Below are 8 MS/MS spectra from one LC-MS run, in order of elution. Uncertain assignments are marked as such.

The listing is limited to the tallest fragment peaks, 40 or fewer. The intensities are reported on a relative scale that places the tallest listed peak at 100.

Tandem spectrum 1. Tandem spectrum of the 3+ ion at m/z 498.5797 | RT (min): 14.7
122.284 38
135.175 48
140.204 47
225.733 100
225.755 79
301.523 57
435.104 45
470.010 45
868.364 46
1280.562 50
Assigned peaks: y8 = 868.364
Top hit: GAGRQRSADSFGER (speculative, 25%)

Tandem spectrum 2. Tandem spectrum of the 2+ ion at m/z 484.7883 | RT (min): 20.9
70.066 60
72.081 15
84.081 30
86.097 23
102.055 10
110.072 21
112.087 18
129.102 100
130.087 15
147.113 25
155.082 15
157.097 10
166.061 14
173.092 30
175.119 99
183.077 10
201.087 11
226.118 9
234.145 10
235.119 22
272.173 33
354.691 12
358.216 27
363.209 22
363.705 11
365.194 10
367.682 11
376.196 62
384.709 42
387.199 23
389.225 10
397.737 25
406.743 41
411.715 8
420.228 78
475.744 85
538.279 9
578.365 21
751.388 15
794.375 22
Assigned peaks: y1 +K = 147.113; y5 = 578.365; y6++ +H = 358.216; y7++ +P = 406.743; b2 +GV = 157.097; y1-NH3 = 130.087; a2 = 129.102; internal PHGVF = 538.279; imm(P) = 70.066; imm(V) = 72.081; imm(K-NH3) = 84.081; imm(H) = 110.072
Top hit: GVPHGVFKK (fair, 80%)

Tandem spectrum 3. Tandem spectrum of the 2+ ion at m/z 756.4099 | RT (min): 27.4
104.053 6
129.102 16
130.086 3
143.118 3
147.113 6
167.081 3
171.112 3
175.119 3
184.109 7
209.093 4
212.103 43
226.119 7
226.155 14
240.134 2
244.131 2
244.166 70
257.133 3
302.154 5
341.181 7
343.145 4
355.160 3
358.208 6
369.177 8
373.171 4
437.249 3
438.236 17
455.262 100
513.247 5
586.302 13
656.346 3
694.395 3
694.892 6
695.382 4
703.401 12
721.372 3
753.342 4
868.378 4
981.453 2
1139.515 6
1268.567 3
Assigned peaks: no assignments
Top hit: unidentified
Seems to contain ions of: DKESAIDSQDFEK [z=2] - y1 = 147.113; b2 = 244.131; b3 = 373.171; y6 = 753.342; y8 = 981.453; y10 = 1139.515; y11 = 1268.567

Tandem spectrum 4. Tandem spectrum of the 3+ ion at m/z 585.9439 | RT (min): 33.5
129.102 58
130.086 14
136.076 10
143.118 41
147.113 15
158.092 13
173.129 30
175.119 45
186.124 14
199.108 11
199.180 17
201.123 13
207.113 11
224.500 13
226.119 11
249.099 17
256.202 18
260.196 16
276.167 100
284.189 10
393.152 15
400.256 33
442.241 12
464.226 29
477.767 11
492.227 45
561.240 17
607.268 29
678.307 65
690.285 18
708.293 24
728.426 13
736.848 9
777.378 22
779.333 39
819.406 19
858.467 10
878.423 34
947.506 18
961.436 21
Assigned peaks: y1 +K = 147.113; b5 = 561.240; y1-H2O = 129.102; y1-NH3 = 130.086; y2-H2O = 186.124; imm(Y) = 136.076
Top hit: MGWVSAGGYEVALDDGK picked at isotope +1 (speculative, 25%); TALADAPHHAHGSEDAR (speculative, 15%)

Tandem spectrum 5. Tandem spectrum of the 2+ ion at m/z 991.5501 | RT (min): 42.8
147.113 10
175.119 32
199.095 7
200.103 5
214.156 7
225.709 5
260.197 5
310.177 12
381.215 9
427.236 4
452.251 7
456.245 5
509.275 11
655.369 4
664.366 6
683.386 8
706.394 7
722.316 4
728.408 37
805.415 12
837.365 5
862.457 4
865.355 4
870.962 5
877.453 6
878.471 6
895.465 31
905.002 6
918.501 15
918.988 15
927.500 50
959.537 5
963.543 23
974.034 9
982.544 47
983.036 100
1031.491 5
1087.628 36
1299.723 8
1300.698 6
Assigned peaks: y1 +K = 147.113; y2 +L = 260.197; y9 = 1087.628; y11 +PD = 1299.723; y12++ +R = 728.408; y15++ +AVD = 870.962; b6 = 683.386; b8 +PD = 895.465; b14++ = 805.415; b16++ +IL = 918.501; y15-NH3++ = 862.457; b5-H2O = 509.275; b8-H2O = 877.453; a2 = 214.156; prec-H2O++ = 982.544; prec-NH3++ = 983.036
Top hit: QIAVDRPDMQGRLEILK (good, 95%)
Modified residues: none
Elemental formula: C85H148N26O26S
Matched intensity: 58%
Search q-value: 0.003

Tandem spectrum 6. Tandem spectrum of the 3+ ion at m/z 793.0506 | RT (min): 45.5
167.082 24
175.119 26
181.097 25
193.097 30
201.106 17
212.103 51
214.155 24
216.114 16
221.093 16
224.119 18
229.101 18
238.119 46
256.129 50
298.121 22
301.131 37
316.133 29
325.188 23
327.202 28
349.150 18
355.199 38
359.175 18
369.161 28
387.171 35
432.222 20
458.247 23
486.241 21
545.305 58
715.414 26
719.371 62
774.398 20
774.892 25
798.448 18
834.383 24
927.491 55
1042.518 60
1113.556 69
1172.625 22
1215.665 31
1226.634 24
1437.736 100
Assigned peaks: no assignments
Top hit: no peptide assigned

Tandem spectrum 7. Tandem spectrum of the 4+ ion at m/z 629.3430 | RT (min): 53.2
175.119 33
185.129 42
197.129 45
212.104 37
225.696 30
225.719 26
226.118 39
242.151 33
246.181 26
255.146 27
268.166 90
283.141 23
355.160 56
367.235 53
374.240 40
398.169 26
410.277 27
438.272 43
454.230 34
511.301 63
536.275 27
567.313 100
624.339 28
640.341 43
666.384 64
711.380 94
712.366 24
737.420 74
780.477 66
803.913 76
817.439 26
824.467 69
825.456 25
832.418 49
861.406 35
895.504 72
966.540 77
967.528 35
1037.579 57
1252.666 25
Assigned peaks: no assignments
Top hit: unidentified

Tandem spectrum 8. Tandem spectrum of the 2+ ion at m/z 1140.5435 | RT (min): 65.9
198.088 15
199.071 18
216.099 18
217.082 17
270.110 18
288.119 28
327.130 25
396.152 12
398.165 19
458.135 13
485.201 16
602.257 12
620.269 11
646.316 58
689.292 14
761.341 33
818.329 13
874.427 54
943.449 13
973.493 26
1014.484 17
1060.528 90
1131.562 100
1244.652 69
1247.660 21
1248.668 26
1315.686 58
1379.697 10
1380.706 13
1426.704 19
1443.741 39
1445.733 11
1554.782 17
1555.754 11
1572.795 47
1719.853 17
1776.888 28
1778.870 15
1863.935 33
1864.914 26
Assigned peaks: no assignments
Top hit: no reliable match

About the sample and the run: This sample is of Streptomyces peucetius subsp. caesius origin. enzyme=trypsin. The peptide ions were fragmented by HCD; the mass spectrometer was Q Exactive HF.